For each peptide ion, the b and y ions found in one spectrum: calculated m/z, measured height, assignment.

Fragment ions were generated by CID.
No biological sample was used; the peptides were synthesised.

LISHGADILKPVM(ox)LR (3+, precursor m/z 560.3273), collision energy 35
<pre>
726.9032   100 [y13^2+]
631.3596   39 [y5]
614.8577   21 [y11^2+]
493.3150   18 [y8^2+]
694.3519   18 [b7]
920.5200   17 [b9]
683.3872   12 [y12^2+]
807.4359   6 [b8]
316.1834   6 [y5^2+]
380.2309   5 [y6^2+]
759.4545   4 [y6]
227.1754   4 [b2]
783.4453   2 [y14^2+]
586.3470   2 [y10^2+]
1048.6150   2 [b10]
696.3894   2 [b13^2+]
451.2664   2 [b4]
534.3068   2 [y4]
524.8111   2 [b10^2+]
435.2384   2 [y3]
550.8284   1 [y9^2+]
872.5386   1 [y7]
314.2074   1 [b3]
436.7729   1 [y7^2+]
460.7636   1 [b9^2+]
508.2878   1 [b5]
404.2216   1 [b8^2+]
579.3250   1 [b6]
288.2030   1 [y2]
573.3375   1 [b11^2+]
985.6227   1 [y8]
175.1190   1 [y1]
1100.6497   1 [y9]
226.1368   1 [b4^2+]
1228.7083   1 [y11]
254.6475   1 [b5^2+]
218.1228   1 [y3^2+]
290.1661   1 [b6^2+]
</pre>

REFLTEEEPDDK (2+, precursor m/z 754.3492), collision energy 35
<pre>
1034.4789   100 [b8]
474.2195   48 [y4]
1246.5586   48 [b10]
905.4363   37 [b7]
262.1397   24 [y2]
1361.5856   22 [b11]
776.3937   18 [b6]
732.3046   13 [y6]
603.2620   11 [y5]
546.3035   8 [b4]
647.3511   7 [b5]
962.3949   6 [y8]
861.3472   4 [y7]
377.1667   3 [y3]
1222.5474   2 [y10]
433.2194   2 [b3]
1075.4790   2 [y9]
286.1510   2 [b2]
1351.5900   2 [y11]
1131.5317   1 [b9]
681.2964   1 [b11^2+]
676.2986   1 [y11^2+]
566.2695   1 [b9^2+]
453.2218   1 [b7^2+]
538.2431   1 [y9^2+]
611.7773   1 [y10^2+]
481.7011   1 [y8^2+]
</pre>

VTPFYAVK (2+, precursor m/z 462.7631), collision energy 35
<pre>
362.7050   100 [y6^2+]
724.4028   53 [y6]
201.1234   17 [b2]
445.2445   5 [b4]
413.2289   2 [y7^2+]
317.2183   1 [y3]
246.1812   1 [y2]
480.2816   1 [y4]
147.1128   1 [y1]
627.3501   1 [y5]
778.4134   1 [b7]
825.4505   1 [y7]
298.1761   1 [b3]
679.3450   1 [b6]
608.3079   1 [b5]
314.1787   1 [y5^2+]
</pre>

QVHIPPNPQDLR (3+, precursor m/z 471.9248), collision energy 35
<pre>
314.6743   100 [y5^2+]
593.8200   89 [y10^2+]
393.7165   60 [b7^2+]
628.3413   52 [y5]
786.4257   27 [b7]
288.1686   27 [b5^2+]
288.2030   27 [y2]
563.7856   17 [b10^2+]
228.1343   13 [b2]
403.2299   9 [y3]
506.2722   8 [b9^2+]
442.2429   7 [b8^2+]
420.2221   7 [y7^2+]
531.2885   7 [y4]
336.6950   4 [b6^2+]
365.1932   4 [b3]
478.2773   4 [b4]
175.1190   4 [y1]
183.1002   3 [b3^2+]
742.3842   3 [y6]
620.3276   2 [b11^2+]
643.3542   2 [y11^2+]
468.7485   2 [y8^2+]
575.3300   2 [b5]
672.3828   2 [b6]
202.1186   1 [y3^2+]
525.2905   1 [y9^2+]
839.4370   1 [y7]
266.1479   1 [y4^2+]
1126.5640   1 [b10]
883.4785   1 [b8]
936.4897   1 [y8]
</pre>

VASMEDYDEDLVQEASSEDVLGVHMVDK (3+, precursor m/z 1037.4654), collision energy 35
<pre>
872.4146   100 [y16^2+]
785.3975   94 [y7]
921.9487   93 [y17^2+]
629.3076   61 [y5]
898.4815   58 [y8]
997.5499   41 [y9]
1367.5671   38 [b12]
743.8640   35 [y14^2+]
796.3182   32 [b7]
1268.4988   27 [b11]
911.3452   27 [b8]
1112.5769   27 [y10]
1415.6835   27 [y13]
633.2549   24 [b6]
1241.6195   24 [y11]
1328.6515   23 [y12]
492.2487   21 [y4]
1155.4147   18 [b10]
518.2279   17 [b5]
728.3760   16 [y6]
1425.1282   16 [b26^2+]
1486.7206   15 [y14]
1495.6257   12 [b13]
1695.7054   11 [b15]
1615.7632   11 [y15]
1743.8218   9 [y16]
499.2786   9 [y9^2+]
1310.0737   8 [b24^2+]
361.2082   6 [y3]
556.7921   6 [y10^2+]
1624.6683   5 [b14]
389.1853   5 [b4]
449.7444   4 [y8^2+]
1040.3877   3 [b9]
1955.9742   2 [y18]
1842.8903   1 [y17]
1782.7374   1 [b16]
393.2024   1 [y7^2+]
315.1574   1 [y5^2+]
1869.7695   1 [b17]
1998.8121   1 [b18]
</pre>

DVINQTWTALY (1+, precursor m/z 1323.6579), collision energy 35
<pre>
1142.5841   100 [b10]
1029.5000   51 [b9]
958.4629   15 [b8]
857.4152   9 [b7]
882.4356   4 [y7]
996.4785   3 [y8]
671.3359   3 [b6]
754.3770   3 [y6]
653.3293   3 [y5]
1109.5626   2 [y9]
570.2882   1 [b5]
1208.6310   1 [y10]
467.2500   1 [y4]
442.2296   1 [b4]
</pre>

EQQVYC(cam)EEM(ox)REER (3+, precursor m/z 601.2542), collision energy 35
<pre>
659.2635   100 [y9^2+]
577.7319   36 [y8^2+]
708.7977   31 [y10^2+]
772.8270   26 [y11^2+]
497.7166   5 [y7^2+]
433.1953   2 [y6^2+]
433.2041   2 [y3]
304.1616   2 [y2]
258.1085   1 [b2]
749.8005   1 [b11^2+]
295.1562   1 [y4^2+]
485.2354   1 [b4]
386.1670   1 [b3]
648.2988   1 [b5]
736.3406   1 [y5]
808.3294   1 [b6]
937.3720   1 [b7]
175.1190   1 [y1]
1066.4146   1 [b8]
685.2792   1 [b10^2+]
217.1057   1 [y3^2+]
994.4258   1 [y7]
</pre>

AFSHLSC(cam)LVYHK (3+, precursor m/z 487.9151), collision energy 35
<pre>
622.3162   100 [y10^2+]
447.2350   22 [y3]
546.3035   21 [y4]
578.8002   13 [y9^2+]
695.8505   13 [y11^2+]
458.7209   9 [b8^2+]
659.3875   7 [y5]
803.3505   6 [b7]
219.1128   6 [b2]
658.3162   6 [b11^2+]
916.4346   6 [b8]
510.2708   4 [y8^2+]
402.1789   4 [b7^2+]
453.7287   4 [y7^2+]
330.1974   4 [y5^2+]
410.2127   3 [y6^2+]
273.6554   3 [y4^2+]
1019.5342   2 [y8]
906.4502   2 [y7]
643.3198   2 [b6]
284.1717   2 [y2]
322.1635   2 [b6^2+]
556.2878   2 [b5]
306.1448   2 [b3]
819.4182   1 [y6]
508.2551   1 [b9^2+]
443.2037   1 [b4]
1178.5663   1 [b10]
147.1128   1 [y1]
1015.5030   1 [b9]
589.7868   1 [b10^2+]
278.6476   1 [b5^2+]
224.1212   1 [y3^2+]
1156.5931   1 [y9]
</pre>

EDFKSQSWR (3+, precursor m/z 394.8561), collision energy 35
<pre>
448.2303   100 [y3]
332.1641   73 [y5^2+]
469.7458   35 [y7^2+]
527.2593   29 [y8^2+]
361.1983   23 [y2]
224.6188   13 [y3^2+]
663.3209   9 [y5]
396.2116   9 [y6^2+]
175.1190   6 [y1]
288.6481   5 [y4^2+]
607.2722   4 [b5]
368.1690   4 [b6^2+]
576.2889   4 [y4]
181.1028   4 [y2^2+]
245.0768   2 [b2]
260.6237   1 [b4^2+]
520.2402   1 [b4]
304.1397   1 [b5^2+]
822.3629   1 [b7]
1008.4421   1 [b8]
</pre>

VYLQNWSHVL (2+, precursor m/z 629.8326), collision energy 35
<pre>
498.7667   100 [y8^2+]
564.2853   45 [b9^2+]
996.5261   41 [y8]
755.3835   29 [y6]
263.1390   27 [b2]
514.7510   26 [b8^2+]
883.4421   24 [y7]
455.2613   23 [y4]
580.2984   11 [y9^2+]
368.2292   10 [y3]
641.3406   10 [y5]
376.2231   9 [b3]
804.4039   6 [b6]
618.3246   6 [b5]
1028.4949   6 [b8]
504.2816   6 [b4]
231.1703   3 [y2]
891.4359   2 [b7]
442.2247   2 [y7^2+]
1127.5632   2 [b9]
1159.5895   2 [y9]
378.1954   1 [y6^2+]
321.1739   1 [y5^2+]
</pre>

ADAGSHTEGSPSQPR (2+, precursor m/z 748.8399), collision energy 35
<pre>
655.8078   100 [y13^2+]
584.3151   47 [y5]
958.4589   43 [y9]
728.3686   39 [y7]
857.4112   30 [y8]
539.2208   23 [b6]
913.3646   16 [b10]
640.2686   13 [b7]
548.2625   13 [y10^2+]
1225.5079   12 [b13]
272.1717   12 [y2]
671.3471   11 [y6]
769.3111   10 [b8]
620.2892   8 [y12^2+]
1095.5178   8 [y10]
713.3213   7 [y14^2+]
826.3326   6 [b9]
591.7785   5 [y11^2+]
487.2623   3 [y4]
400.2303   2 [y3]
1097.4495   2 [b12]
1182.5498   1 [y11]
1239.5713   1 [y12]
505.7123   1 [b11^2+]
413.6699   1 [b9^2+]
402.1619   1 [b5]
613.2576   1 [b13^2+]
549.2283   1 [b12^2+]
429.2092   1 [y8^2+]
315.1299   1 [b4]
1310.6084   1 [y13]
1010.4174   1 [b11]
</pre>